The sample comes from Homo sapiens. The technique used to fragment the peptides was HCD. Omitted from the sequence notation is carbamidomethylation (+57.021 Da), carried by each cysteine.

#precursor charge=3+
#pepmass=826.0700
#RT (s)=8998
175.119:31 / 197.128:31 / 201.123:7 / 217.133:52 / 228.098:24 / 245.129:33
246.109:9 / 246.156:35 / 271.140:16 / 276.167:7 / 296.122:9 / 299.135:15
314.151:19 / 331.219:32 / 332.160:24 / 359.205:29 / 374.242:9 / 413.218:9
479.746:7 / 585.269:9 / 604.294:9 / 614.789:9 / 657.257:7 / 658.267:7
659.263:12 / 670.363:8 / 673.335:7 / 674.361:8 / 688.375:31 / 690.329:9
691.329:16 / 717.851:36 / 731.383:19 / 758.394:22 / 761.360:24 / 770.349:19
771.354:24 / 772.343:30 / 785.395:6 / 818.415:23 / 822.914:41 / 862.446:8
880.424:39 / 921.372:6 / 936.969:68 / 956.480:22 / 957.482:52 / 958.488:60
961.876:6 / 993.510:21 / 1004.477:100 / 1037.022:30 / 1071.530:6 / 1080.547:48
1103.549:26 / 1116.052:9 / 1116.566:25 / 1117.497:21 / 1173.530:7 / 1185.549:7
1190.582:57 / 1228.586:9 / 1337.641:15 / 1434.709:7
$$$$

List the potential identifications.
1. SGTASSIIDEGLGEVGTVN[Deamidated]EIDRR [fairly high, 90%]

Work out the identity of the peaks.
175.119 (y1); 331.219 (y2); 688.375 (y5); 673.335 (y12^2); 758.394 (y14^2); 822.914 (y15^2); 880.424 (y16^2); 936.969 (y17^2); 993.510 (y18^2); 1037.022 (y19^2); 1080.547 (y20^2); 1116.052 (y21^2); 246.109 (b3); 604.294 (b7); 670.363 (y5-H2O); 785.395 (y6-H2O); 1071.530 (y20-H2O^2); 228.098 (b3-H2O); 299.135 (b4-H2O)